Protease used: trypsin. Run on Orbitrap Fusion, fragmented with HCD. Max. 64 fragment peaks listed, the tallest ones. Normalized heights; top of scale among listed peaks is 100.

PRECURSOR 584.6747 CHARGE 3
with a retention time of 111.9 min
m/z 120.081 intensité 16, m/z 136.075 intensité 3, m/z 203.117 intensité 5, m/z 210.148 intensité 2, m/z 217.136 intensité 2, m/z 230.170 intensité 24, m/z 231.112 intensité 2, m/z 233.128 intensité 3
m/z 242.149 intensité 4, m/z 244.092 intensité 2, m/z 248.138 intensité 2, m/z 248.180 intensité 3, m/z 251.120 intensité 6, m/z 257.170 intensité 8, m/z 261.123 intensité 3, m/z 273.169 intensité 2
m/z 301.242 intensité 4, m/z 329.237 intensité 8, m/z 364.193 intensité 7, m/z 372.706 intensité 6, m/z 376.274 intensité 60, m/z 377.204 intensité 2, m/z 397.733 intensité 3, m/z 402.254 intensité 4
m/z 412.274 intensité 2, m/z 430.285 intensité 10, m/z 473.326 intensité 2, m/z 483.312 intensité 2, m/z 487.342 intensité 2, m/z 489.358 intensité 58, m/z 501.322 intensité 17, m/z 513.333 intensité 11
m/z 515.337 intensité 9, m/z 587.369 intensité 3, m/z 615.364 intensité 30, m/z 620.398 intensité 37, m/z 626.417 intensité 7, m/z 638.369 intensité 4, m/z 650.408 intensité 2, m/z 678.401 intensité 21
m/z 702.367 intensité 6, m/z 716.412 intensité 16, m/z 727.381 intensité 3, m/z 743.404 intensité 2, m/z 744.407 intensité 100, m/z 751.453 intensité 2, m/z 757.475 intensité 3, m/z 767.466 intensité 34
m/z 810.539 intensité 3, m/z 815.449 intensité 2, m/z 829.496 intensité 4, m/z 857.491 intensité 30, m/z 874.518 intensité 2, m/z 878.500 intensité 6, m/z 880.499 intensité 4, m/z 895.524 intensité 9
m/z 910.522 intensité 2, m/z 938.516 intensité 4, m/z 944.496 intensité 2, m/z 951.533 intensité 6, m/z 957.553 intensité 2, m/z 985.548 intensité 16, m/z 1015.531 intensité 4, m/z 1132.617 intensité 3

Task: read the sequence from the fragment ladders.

The neutral mass is 1751.002 Da for the 3+ precursor at m/z 584.6747.

y ladder as read from the C-terminus, with water plus a proton (19.018) as the base:
y1 376.274: +357.256 = K(+229.16)
y2 489.358: +113.084 = L/I
y3 620.398: +131.040 = M
y4 767.466: +147.068 = F
y5 895.524: +128.058 = Q
What remains between the final y ion and the whole peptide (MH+)? 856.49 = a gap, left open

Start at 1.007 (a proton) and follow the b series from the N-terminus:
b1 329.237: +328.230 = V with the terminal +229.16
b2 430.285: +101.048 = T
b3 501.322: +71.037 = A
b4 615.364: +114.042 = N
b5 744.407: +129.043 = E
b6 857.491: +113.084 = L/I
b7 985.548: +128.057 = Q
b8 1132.617: +147.069 = F
The whole peptide (MH+ - H2O) lies 601.38 above the last b ion, matching a gap, left open

Peptide matched to the spectrum: [TMT6plex]-VTANELQFMLK[TMT6plex], computed mass 1751.006 Da. The steps do not tell L from I, so the letters chosen there are not shown by the ladders.

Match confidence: very high
Fragment matches: Imm-F 120.081, intact tag 230.170, LQ internal 242.149, NE internal 244.092, a1 301.242, b1 329.237, y1 376.274, b2-H2O 412.274, b2 430.285, a3 473.326, b3-H2O 483.312, y2 489.358, b3 501.322, a4 587.369, b4 615.364, y3 620.398, a5 716.412, b5-NH3 727.381, b5 744.407, y4 767.466, a6 829.496, b6 857.491, y5-NH3 878.500, y5 895.524, a7 957.553, b7 985.548, b8 1132.617
Likely co-fragmented peptide: [TMT6plex]-M[Oxidation]PVELEAILHK[TMT6plex], charge 3, m/z 585.35; its peaks: y2 513.333, y3 626.417, b4 702.367, y5 810.539, b5 815.449, b6 944.496, b7 1015.531